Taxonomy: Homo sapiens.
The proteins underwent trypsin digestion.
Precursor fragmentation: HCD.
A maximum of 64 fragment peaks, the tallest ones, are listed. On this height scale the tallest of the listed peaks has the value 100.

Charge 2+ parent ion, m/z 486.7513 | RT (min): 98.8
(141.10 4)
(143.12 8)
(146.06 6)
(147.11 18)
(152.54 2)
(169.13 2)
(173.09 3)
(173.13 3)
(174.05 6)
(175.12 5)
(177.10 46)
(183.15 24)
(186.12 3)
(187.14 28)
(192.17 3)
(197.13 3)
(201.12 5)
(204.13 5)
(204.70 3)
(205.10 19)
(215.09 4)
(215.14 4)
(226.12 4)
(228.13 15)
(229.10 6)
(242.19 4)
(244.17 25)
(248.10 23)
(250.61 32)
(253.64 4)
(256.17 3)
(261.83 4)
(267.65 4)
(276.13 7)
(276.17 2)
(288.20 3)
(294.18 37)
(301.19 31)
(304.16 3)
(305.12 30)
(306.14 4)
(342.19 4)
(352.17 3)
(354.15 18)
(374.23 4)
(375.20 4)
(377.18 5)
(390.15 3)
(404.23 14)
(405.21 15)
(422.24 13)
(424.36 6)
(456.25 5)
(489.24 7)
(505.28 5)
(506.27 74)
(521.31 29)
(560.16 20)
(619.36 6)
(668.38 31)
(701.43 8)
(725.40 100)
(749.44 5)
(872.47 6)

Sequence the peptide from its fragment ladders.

Precursor: m/z 486.7513; charge: 2+; neutral mass: 971.488 Da.

Series: y; read from: C-terminus; start: water plus a proton (19.018):
y1 147.11: +128.09 = K
y2 294.18: +147.07 = F
y3 422.24: +128.06 = Q
y4 521.31: +99.07 = V
y5 668.38: +147.07 = F
y6 725.40: +57.02 = G
y7 872.47: +147.07 = F
MH+ exceeds the last y ion by 100.03, corresponding to G with the terminal +43.01

b series from the N-terminal end, starting value H+ (1.007):
b? 248.10: +247.09 = an unread stretch
b? 305.12: +57.02 = G

Record: peptide [+43.0058]-GFGFVQFK, matched; mass 971.487 Da, calculated.

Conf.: very strong, 99%
Explained peaks: 147.11 (y1+), 294.18 (y2+), 422.24 (y3+), 521.31 (y4+), 668.38 (y5+), 725.40 (y6+), 872.47 (y7+), 248.10 (b2+), 305.12 (b3+), 404.23 (y3-H2O+), 405.21 (y3-NH3+), 352.17 (internal FGF), 375.20 (internal FVQ)